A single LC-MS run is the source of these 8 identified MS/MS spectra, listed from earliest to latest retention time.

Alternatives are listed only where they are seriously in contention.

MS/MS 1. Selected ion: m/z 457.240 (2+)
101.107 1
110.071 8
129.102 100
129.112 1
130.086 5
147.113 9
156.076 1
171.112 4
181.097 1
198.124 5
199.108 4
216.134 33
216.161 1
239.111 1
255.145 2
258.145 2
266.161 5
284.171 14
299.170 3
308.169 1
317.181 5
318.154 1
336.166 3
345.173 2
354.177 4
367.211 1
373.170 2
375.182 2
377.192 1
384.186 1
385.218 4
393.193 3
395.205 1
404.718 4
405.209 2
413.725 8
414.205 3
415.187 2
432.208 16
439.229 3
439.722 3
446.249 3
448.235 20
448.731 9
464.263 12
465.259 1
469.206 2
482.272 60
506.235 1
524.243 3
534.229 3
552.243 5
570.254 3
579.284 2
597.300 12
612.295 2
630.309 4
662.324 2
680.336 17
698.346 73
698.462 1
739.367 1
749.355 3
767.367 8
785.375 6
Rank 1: SKTDPTHK (0.99)
Chemical formula: C38H64N12O14 | Theoretical neutral mass: 912.4665 Da | Bond coverage: 7 of 7 | From protein: Pyruvate flavodoxin/ferredoxin oxidoreductase domain protein (Amuc_0799, B2UQ98) | Protein positions: 772-779
Fragment assignments: 147.113 [y(1)]; 284.171 [y(2)]; 385.218 [y(3)]; 482.272 [y(4)]; 597.300 [y(5)]; 698.346 [y(6)]; 413.725 [y(7)++]; 216.134 [b(2)]; 317.181 [b(3)]; 432.208 [b(4)]; 630.309 [b(6)]; 767.367 [b(7)]; 384.186 [b(7)++]; 129.102 [y(1)-H2O]; 130.086 [y(1)-NH3]; 266.161 [y(2)-H2O]; 367.211 [y(3)-H2O]; 464.263 [y(4)-H2O]; 579.284 [y(5)-H2O]; 680.336 [y(6)-H2O]; 404.718 [y(7)-H2O++]; 405.209 [y(7)-NH3++]; 198.124 [b(2)-H2O]; 199.108 [b(2)-NH3]; 299.170 [b(3)-H2O]; 612.295 [b(6)-H2O]; 749.355 [b(7)-H2O]; 375.182 [b(7)-H2O++]; 739.367 [a(7)]; 448.235 [prec-H2O++]; 448.731 [prec-NH3++]; 239.111 [int. TH]; 318.154 [int. PTH-H2O]; 336.166 [int. PTH]; 345.173 [int. KTD]; 101.107 [immonium K]; 110.071 [immonium H]

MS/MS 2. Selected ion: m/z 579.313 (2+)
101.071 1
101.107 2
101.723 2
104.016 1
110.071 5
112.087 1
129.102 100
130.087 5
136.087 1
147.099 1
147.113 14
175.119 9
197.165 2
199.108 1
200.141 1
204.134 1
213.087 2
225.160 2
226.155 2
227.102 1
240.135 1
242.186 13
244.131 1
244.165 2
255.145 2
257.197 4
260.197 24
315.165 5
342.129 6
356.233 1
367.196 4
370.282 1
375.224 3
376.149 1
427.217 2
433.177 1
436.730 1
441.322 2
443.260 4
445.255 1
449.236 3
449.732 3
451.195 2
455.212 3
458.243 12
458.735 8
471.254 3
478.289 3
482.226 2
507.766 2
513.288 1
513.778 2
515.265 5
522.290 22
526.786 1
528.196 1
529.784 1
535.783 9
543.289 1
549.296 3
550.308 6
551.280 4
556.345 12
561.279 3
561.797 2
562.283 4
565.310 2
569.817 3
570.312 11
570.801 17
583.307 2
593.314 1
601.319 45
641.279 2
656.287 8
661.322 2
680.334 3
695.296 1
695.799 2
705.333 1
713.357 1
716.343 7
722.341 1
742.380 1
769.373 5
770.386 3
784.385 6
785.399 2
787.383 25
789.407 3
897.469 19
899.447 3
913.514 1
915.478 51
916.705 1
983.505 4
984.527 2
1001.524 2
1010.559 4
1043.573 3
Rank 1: KLGHEDFRR (0.90)
Chemical formula: C50H80N18O14 | Theoretical neutral mass: 1156.6101 Da | Bond coverage: 5 of 8 | From protein: S-adenosylmethionine-dependent methyltransferase domain-containing protein (Amuc_1977, B2UNS4) | Protein positions: 255-263
Fragment assignments: 175.119 [y(1)]; 478.289 [y(3)]; 593.314 [y(4)]; 515.265 [y(8)++]; 242.186 [b(2)]; 565.310 [b(5)]; 680.334 [b(6)]; 983.505 [b(8)]; 705.333 [y(5)-NH3]; 225.160 [b(2)-NH3]; 101.107 [a(1)]; 570.312 [prec-H2O++]; 570.801 [prec-NH3++]; 110.071 [immonium H]; 112.087 [immonium R-NH3]

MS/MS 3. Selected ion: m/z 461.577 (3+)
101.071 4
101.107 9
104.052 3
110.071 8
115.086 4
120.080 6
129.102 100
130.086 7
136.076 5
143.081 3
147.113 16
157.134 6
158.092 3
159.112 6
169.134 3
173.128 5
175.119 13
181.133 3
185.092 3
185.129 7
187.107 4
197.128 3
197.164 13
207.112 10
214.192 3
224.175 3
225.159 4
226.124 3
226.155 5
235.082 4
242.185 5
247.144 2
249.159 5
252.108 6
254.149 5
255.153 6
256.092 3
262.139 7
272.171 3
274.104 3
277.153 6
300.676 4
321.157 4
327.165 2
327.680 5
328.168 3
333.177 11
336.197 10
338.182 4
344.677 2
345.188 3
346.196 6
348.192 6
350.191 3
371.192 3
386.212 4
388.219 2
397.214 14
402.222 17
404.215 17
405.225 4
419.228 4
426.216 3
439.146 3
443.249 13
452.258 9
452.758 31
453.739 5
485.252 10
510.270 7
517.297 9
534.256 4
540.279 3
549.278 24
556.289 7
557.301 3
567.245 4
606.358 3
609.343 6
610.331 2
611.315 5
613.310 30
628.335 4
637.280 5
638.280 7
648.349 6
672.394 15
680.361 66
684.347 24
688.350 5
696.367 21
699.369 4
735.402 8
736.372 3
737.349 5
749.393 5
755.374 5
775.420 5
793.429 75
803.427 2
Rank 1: AKKDNAAAGAFYR (0.98)
Chemical formula: C61H95N19O18 | Theoretical neutral mass: 1381.7102 Da | Bond coverage: 8 of 12 | From protein: Ancillary SecYEG translocon subunit/Cell division coordinator CpoB TPR domain-containing protein (Amuc_1056, B2UQZ7) | Protein positions: 193-205
Fragment assignments: 175.119 [y(1)]; 338.182 [y(2)]; 485.252 [y(3)]; 556.289 [y(4)]; 613.310 [y(5)]; 684.347 [y(6)]; 755.374 [y(7)]; 557.301 [b(5)]; 628.335 [b(6)]; 699.369 [b(7)]; 350.191 [b(7)++]; 158.092 [y(1)-NH3]; 321.157 [y(2)-NH3]; 540.279 [b(5)-NH3]; 610.331 [b(6)-H2O]; 611.315 [b(6)-NH3]; 405.225 [b(9)-H2O++]; 101.107 [immonium K]; 120.080 [immonium F]; 136.076 [immonium Y]

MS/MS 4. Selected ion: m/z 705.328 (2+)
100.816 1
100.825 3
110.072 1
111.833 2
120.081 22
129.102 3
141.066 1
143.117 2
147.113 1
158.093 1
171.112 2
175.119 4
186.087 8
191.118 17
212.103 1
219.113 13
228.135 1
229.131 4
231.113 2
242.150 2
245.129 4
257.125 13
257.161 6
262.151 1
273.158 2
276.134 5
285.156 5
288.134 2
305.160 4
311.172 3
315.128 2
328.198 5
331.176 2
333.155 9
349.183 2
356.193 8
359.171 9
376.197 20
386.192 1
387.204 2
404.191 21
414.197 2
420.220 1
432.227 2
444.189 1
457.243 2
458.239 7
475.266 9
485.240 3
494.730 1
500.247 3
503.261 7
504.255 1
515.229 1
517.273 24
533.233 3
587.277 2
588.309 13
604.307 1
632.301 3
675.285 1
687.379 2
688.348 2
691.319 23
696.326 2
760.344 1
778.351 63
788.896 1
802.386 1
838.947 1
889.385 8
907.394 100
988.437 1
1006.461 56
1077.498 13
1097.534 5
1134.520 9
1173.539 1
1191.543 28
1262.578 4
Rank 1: FAGGAVESCAPASSR (0.99)
Chemical formula: C58H92N18O21S | Theoretical neutral mass: 1408.6405 Da | Bond coverage: 14 of 14 | From protein: Pre-heme d1 synthase (Amuc_0791, B2UQ90) | Protein positions: 29-43
Fragment assignments: 175.119 [y(1)]; 262.151 [y(2)]; 349.183 [y(3)]; 420.220 [y(4)]; 517.273 [y(5)]; 588.309 [y(6)]; 691.319 [y(7)]; 778.351 [y(8)]; 907.394 [y(9)]; 1006.461 [y(10)]; 1077.498 [y(11)]; 1134.520 [y(12)]; 1191.543 [y(13)]; 1262.578 [y(14)]; 219.113 [b(2)]; 276.134 [b(3)]; 333.155 [b(4)]; 404.191 [b(5)]; 503.261 [b(6)]; 632.301 [b(7)]; 158.093 [y(1)-NH3]; 331.176 [y(3)-H2O]; 500.247 [y(5)-NH3]; 760.344 [y(8)-H2O]; 889.385 [y(9)-H2O]; 494.730 [y(10)-H2O++]; 1173.539 [y(13)-H2O]; 191.118 [a(2)]; 305.160 [a(4)]; 376.197 [a(5)]; 475.266 [a(6)]; 604.307 [a(7)]; 696.326 [prec-H2O++]; 143.117 [int. AV-CO]; 171.112 [int. AV]; 186.087 [int. AGG]; 228.135 [int. GAV]; 257.125 [int. AGGA]; 285.156 [int. GGAV]; 120.081 [immonium F]

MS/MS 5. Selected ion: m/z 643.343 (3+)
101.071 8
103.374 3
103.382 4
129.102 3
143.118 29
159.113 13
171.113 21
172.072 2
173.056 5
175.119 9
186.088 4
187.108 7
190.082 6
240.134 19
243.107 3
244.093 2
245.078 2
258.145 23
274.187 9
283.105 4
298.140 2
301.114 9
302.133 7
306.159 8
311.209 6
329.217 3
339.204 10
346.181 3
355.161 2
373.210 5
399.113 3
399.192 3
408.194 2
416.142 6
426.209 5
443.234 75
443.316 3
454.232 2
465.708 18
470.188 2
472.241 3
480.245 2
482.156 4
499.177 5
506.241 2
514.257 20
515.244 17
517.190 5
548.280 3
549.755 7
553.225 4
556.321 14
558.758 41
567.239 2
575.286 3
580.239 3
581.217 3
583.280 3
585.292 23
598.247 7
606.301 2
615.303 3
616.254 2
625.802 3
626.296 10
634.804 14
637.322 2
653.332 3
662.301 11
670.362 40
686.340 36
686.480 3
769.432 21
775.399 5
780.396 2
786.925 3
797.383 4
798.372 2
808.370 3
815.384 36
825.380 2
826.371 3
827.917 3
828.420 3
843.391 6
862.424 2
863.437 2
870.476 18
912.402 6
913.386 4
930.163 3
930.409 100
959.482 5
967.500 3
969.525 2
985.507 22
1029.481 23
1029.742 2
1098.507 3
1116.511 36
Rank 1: ANGLLKEKDPSLSGEDVR (0.90)
Chemical formula: C81H138N24O30 | Theoretical neutral mass: 1927.0011 Da | Bond coverage: 10 of 17 | From protein: DNA gyrase subunit B (gyrB, B2URM5) | Protein positions: 330-347
Fragment assignments: 175.119 [y(1)]; 274.187 [y(2)]; 575.286 [y(5)]; 662.301 [y(6)]; 775.399 [y(7)]; 862.424 [y(8)]; 959.482 [y(9)]; 480.245 [y(9)++]; 786.925 [y(14)++]; 186.088 [b(2)]; 243.107 [b(3)]; 969.525 [b(9)]; 827.917 [b(16)++]; 828.420 [b(16)++ isotope]
Further peaks fit a co-eluting peptide: DGQDTVNLPGNR, charge 2, m/z 643.31; its peaks: 173.056 [b(2)]; 301.114 [b(3)]; 346.181 [y(3)]; 416.142 [b(4)]; 443.234 [y(4)]; 517.190 [b(5)]; 556.321 [y(5)]; 616.254 [b(6)]; 670.362 [y(6)]; 769.432 [y(7)]; 870.476 [y(8)]; 985.507 [y(9)]

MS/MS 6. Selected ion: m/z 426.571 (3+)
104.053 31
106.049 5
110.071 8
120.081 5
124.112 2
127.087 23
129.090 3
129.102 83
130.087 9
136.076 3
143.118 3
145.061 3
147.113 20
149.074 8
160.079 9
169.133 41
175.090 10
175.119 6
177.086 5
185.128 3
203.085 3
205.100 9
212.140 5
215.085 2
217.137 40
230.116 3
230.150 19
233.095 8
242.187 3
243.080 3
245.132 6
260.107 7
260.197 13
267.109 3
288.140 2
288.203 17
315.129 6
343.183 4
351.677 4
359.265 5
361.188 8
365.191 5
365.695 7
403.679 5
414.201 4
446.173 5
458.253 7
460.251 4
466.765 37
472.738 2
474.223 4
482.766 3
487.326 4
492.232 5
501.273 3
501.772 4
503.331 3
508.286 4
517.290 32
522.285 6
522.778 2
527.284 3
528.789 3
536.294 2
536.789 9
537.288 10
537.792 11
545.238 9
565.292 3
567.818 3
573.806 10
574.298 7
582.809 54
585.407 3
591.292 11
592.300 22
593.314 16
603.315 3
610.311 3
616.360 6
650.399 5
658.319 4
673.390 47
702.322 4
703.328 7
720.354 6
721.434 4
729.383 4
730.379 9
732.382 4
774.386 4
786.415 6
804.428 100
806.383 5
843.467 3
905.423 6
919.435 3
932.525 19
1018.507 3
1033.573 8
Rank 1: IMTKMGEQVLK (0.99)
Chemical formula: C55H100N14O16S2 | Theoretical neutral mass: 1276.6883 Da | Bond coverage: 10 of 10 | From protein: Phosphoenolpyruvate carboxykinase [GTP] (pckG, B2URF0) | Protein positions: 147-157
Fragment assignments: 147.113 [y(1)]; 260.197 [y(2)]; 359.265 [y(3)]; 487.326 [y(4)]; 616.360 [y(5)]; 673.390 [y(6)]; 804.428 [y(7)]; 932.525 [y(8)]; 466.765 [y(8)++]; 1033.573 [y(9)]; 517.290 [y(9)++]; 582.809 [y(10)++]; 245.132 [b(2)]; 919.435 [b(8)]; 1018.507 [b(9)]; 129.102 [y(1)-H2O]; 130.087 [y(1)-NH3]; 242.187 [y(2)-H2O]; 786.415 [y(7)-H2O]; 458.253 [y(8)-NH3++]; 508.286 [y(9)-H2O++]; 573.806 [y(10)-H2O++]; 574.298 [y(10)-NH3++]; 217.137 [a(2)]; 205.100 [int. MT-CO]; 212.140 [int. TK-H2O]; 215.085 [int. MT-H2O]; 230.150 [int. TK]; 233.095 [int. MT]; 315.129 [int. GEQ]; 343.183 [int. MTK-H2O]; 361.188 [int. MTK]; 414.201 [int. GEQV]; 446.173 [int. MGEQ]; 492.232 [int. MTKM]; 104.053 [immonium M]

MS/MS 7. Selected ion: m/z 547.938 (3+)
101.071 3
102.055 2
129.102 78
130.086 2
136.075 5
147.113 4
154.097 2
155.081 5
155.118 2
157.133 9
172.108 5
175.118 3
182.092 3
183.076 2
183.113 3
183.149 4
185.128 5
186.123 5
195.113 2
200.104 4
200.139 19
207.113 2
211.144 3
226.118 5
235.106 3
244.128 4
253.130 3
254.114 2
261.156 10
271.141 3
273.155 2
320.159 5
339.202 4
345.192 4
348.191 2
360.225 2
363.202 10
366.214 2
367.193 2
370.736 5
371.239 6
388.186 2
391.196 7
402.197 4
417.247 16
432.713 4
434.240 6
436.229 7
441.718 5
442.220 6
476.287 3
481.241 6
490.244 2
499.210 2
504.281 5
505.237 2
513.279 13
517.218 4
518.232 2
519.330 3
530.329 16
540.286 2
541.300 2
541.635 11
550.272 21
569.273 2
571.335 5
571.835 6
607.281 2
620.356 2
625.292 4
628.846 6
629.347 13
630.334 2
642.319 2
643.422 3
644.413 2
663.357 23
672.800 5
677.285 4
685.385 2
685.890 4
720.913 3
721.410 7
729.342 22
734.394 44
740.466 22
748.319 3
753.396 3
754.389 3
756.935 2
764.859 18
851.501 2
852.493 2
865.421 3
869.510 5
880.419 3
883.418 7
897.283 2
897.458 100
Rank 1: LAINRYYAGDNSER (0.90)
Chemical formula: C70H108N22O24 | Theoretical neutral mass: 1640.7907 Da | Bond coverage: 9 of 13 | From protein: Single-stranded DNA-binding protein (Amuc_1863, B2UN66) | Protein positions: 33-46
Fragment assignments: 175.118 [y(1)]; 391.196 [y(3)]; 505.237 [y(4)]; 677.285 [y(6)]; 748.319 [y(7)]; 672.800 [y(11)++]; 729.342 [y(12)++]; 764.859 [y(13)++]; 185.128 [b(2)]; 366.214 [b(6)++]; 157.133 [a(2)]; 102.055 [immonium E]; 136.075 [immonium Y]
Further peaks fit a co-eluting peptide: QAAIDSGKEPIIGVNK, charge 3, m/z 547.30; its peaks: 147.113 [y(1)]; 200.104 [b(2)]; 261.156 [y(2)]; 271.141 [b(3)]; 360.225 [y(3)]; 417.247 [y(4)]; 530.329 [y(5)]; 740.466 [y(7)]; 869.510 [y(8)]

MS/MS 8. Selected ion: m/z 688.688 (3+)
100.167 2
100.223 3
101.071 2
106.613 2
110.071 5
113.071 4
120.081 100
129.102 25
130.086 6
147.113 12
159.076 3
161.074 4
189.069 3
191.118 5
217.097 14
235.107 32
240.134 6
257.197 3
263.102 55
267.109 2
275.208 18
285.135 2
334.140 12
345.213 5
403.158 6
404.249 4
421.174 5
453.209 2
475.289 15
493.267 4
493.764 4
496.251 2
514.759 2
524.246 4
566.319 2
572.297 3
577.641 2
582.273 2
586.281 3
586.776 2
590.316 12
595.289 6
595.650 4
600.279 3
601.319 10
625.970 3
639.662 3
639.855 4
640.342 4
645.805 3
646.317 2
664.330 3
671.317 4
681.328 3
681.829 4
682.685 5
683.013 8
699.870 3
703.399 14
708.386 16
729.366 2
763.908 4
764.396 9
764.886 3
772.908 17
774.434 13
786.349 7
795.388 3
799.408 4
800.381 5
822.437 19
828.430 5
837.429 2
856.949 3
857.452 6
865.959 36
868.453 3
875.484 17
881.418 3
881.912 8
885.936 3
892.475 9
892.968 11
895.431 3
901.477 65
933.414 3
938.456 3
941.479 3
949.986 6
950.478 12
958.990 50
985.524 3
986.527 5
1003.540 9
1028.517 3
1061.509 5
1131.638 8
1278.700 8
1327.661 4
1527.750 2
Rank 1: FDASVEHFKQTALDAEKK (0.99)
Chemical formula: C92H142N24O30 | Theoretical neutral mass: 2063.0324 Da | Bond coverage: 17 of 17 | From protein: Alanine--tRNA ligase (alaS, B2UKT4) | Protein positions: 798-815
Fragment assignments: 147.113 [y(1)]; 275.208 [y(2)]; 404.249 [y(3)]; 475.289 [y(4)]; 590.316 [y(5)]; 703.399 [y(6)]; 774.434 [y(7)]; 875.484 [y(8)]; 1003.540 [y(9)]; 1131.638 [y(10)]; 566.319 [y(10)++]; 1278.700 [y(11)]; 639.855 [y(11)++]; 708.386 [y(12)++]; 772.908 [y(13)++]; 822.437 [y(14)++]; 865.959 [y(15)++]; 577.641 [y(15)+++]; 901.477 [y(16)++]; 601.319 [y(16)+++]; 958.990 [y(17)++]; 639.662 [y(17)+++]; 263.102 [b(2)]; 334.140 [b(3)]; 421.174 [b(4)]; 786.349 [b(7)]; 933.414 [b(8)]; 1061.509 [b(9)]; 595.289 [b(10)++]; 645.805 [b(11)++]; 681.328 [b(12)++]; 795.388 [b(14)++]; 895.431 [b(16)++]; 129.102 [y(1)-H2O]; 130.086 [y(1)-NH3]; 257.197 [y(2)-H2O]; 572.297 [y(5)-H2O]; 985.524 [y(9)-H2O]; 986.527 [y(9)-NH3]; 493.267 [y(9)-H2O++]; 493.764 [y(9)-NH3++]; 699.870 [y(12)-NH3++]; 763.908 [y(13)-H2O++]; 764.396 [y(13)-NH3++]; 856.949 [y(15)-H2O++]; 857.452 [y(15)-NH3++]; 892.475 [y(16)-H2O++]; 892.968 [y(16)-NH3++]; 949.986 [y(17)-H2O++]; 403.158 [b(4)-H2O]; 586.281 [b(10)-H2O++]; 586.776 [b(10)-NH3++]; 729.366 [b(13)-NH3++]; 950.478 [b(17)-H2O++]; 235.107 [a(2)]; 682.685 [prec-H2O+++]; 683.013 [prec-NH3+++]; 159.076 [int. AS]; 267.109 [int. EH]; 285.135 [int. HF]; 453.209 [int. SVEH]; 101.071 [immonium Q]; 110.071 [immonium H]; 120.081 [immonium F]; 681.829 [b(12)++ isotope]

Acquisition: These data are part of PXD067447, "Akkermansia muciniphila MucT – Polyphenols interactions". The sample analysed here came from Akkermansia muciniphila ATCC BAA-835. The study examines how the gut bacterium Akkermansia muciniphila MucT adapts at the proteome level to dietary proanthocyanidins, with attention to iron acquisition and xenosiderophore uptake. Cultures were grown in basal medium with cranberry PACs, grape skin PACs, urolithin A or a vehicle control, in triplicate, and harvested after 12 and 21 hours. Recorded for this sample: strain: MucT (ATCC BAA-835); material: cells; medium: basal medium; treatment: vehicle control; time: 12 h. The sample was digested using trypsin. Recorded with HCD fragmentation (instrument: Orbitrap Exploris 480).